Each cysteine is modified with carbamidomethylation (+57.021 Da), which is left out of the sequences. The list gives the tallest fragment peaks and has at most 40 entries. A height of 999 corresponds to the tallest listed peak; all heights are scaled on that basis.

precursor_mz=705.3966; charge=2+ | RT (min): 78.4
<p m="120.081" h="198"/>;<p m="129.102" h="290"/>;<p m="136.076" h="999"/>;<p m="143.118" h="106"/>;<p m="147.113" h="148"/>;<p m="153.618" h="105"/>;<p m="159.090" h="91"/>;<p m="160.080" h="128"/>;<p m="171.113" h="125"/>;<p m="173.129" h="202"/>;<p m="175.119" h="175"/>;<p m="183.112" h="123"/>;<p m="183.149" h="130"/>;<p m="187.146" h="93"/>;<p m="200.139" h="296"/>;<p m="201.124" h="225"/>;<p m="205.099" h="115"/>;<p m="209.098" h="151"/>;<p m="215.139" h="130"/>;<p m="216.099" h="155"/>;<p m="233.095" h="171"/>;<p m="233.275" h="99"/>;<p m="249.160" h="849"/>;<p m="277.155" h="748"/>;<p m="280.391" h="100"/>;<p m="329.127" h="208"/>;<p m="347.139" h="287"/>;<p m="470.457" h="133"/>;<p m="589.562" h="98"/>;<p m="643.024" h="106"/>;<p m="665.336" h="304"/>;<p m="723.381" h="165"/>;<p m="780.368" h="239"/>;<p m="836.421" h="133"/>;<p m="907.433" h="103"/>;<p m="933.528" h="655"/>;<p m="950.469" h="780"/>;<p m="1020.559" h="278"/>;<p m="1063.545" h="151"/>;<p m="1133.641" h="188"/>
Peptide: IYLSPISSSTLTK (90%)
Mods: none | Calculated mass: 1408.7813 Da | Explained intensity: 50% | Cleavages seen: 4 of 12 | Order taken from the database: I1-Y2, P5-T12
Fragment annotation: 136.076 immonium Y, 249.160 a2, 277.155 b2, 933.528 y9, 129.102 y1-H2O, 1020.559 y10, 201.124 int(LS), 173.129 int(LS-CO), 1133.641 y11, 147.113 y1, 215.139 int(TL), 183.112 int(LS-H2O), 187.146 int(TL-CO)

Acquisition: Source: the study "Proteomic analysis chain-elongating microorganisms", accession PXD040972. A chain-elongating enrichment culture dominated by Clostridium kluyveri was grown in batch bioreactors with ethanol as the only substrate (or with added acetate or butyrate) to test whether the catabolic stoichiometry shifts, for example to direct ethanol-to-hexanoate conversion. Whole-cell shotgun proteomics compared biomass from the inoculum with samples taken at the start of later metabolic phases of the ethanol-only batch, each injected in technical replicate. Experimental condition: organism: Clostridium kluyveri-dominated enrichment culture; material: cell pellet; medium: mineral medium. enzyme=trypsin. Acquisition details: instrument Q Exactive, fragmentation HCD.